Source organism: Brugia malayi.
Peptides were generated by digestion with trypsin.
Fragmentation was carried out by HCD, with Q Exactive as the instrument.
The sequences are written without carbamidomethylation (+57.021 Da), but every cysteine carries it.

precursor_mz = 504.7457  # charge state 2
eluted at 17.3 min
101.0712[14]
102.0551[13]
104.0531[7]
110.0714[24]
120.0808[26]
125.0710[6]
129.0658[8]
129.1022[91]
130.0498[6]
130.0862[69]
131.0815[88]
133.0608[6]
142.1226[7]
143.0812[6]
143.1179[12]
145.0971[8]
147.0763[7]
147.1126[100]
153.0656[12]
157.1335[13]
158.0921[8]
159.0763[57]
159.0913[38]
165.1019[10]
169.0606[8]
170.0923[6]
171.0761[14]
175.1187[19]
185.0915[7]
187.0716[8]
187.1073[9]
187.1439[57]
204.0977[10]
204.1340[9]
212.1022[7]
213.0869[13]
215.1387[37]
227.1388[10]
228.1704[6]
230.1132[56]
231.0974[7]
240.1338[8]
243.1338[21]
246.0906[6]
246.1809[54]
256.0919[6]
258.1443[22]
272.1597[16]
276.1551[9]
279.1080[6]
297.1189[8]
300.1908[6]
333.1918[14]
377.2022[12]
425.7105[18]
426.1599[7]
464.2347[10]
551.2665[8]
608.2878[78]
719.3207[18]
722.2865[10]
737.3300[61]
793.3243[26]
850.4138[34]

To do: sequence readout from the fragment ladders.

Precursor: m/z 504.7457; charge: 2+; neutral mass: 1007.477 Da.

The y series goes from the C-terminus, and its starting value is water plus a proton (19.018):
y1 147.1126: +128.0948 = K
y2 276.1551: +129.0425 = E
y3 377.2022: +101.0471 = T
y4 464.2347: +87.0325 = S
y5 551.2665: +87.0318 = S
y6 608.2878: +57.0213 = G
y7 737.3300: +129.0422 = E
y8 850.4138: +113.0838 = L/I
Whole peptide (MH+) minus the last y ion: 158.07 = possibly A + S, or G + T (order not shown)

Take a proton (1.007) as the start and read the b series from the N-terminus:
b2 159.0763: +158.0690 = possibly A + S, or G + T (order not shown)
b3 272.1597: +113.0834 = L/I

What the steps support is {158.0690}LEGSSTEK; they leave the rest open. Read L as L or I.

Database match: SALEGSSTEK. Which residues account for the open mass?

SA weighs 158.069, for the gap of 158.0690.
Whole peptide: calculated 1007.477 Da, measured 1007.477.

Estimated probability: 99%
Annotation:
| m/z | ion |
|---|---|
| 147.1126 | y1 |
| 276.1551 | y2 |
| 377.2022 | y3 |
| 464.2347 | y4 |
| 551.2665 | y5 |
| 608.2878 | y6 |
| 737.3300 | y7 |
| 850.4138 | y8 |
| 425.7105 | y8++ |
| 159.0763 | b2 |
| 272.1597 | b3 |
| 129.1022 | y1-H2O |
| 130.0862 | y1-NH3 |
| 258.1443 | y2-H2O |
| 719.3207 | y7-H2O |
| 131.0815 | a2 |
| 169.0606 | internal EG-H2O |
| 187.0716 | internal EG |
| 213.0869 | internal TE-H2O |
| 215.1387 | internal LE-CO |
| 231.0974 | internal TE |
| 243.1338 | internal LE |
| 102.0551 | imm E |